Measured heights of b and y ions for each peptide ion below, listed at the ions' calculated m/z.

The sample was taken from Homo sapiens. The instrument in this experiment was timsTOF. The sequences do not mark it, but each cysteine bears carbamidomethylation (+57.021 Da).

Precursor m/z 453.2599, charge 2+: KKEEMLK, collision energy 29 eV
(257.197, 291) b2
(260.197, 218) y2
(391.237, 427) y3
(515.282, 424) b4
(520.280, 291) y4
(646.323, 545) b5
(649.323, 844) y5
(759.407, 215) b6
(777.417, 999) y6

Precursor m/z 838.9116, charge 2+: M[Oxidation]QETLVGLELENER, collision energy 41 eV
(405.144, 374) b3
(418.204, 697) y3
(506.192, 999) b4
(547.247, 439) y4
(619.276, 237) b5
(660.331, 79) y5
(718.344, 367) b6
(789.374, 237) y6
(888.450, 489) b8
(902.458, 439) y7
(959.479, 280) y8
(1058.548, 359) y9
(1130.576, 273) b10
(1171.632, 446) y10
(1272.679, 374) y11

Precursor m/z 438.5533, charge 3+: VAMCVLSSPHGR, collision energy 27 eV
(233.630, 477) y4²⁺
(302.153, 436) b3
(466.252, 833) y4
(553.284, 172) y5
(561.252, 574) b5
(640.316, 649) y6
(753.400, 999) y7
(852.469, 310) y8
(1012.499, 477) y9

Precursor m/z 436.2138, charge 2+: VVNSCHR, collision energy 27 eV
(400.219, 921) b4
(559.241, 611) y4
(560.250, 899) b5
(673.283, 977) y5
(772.352, 999) y6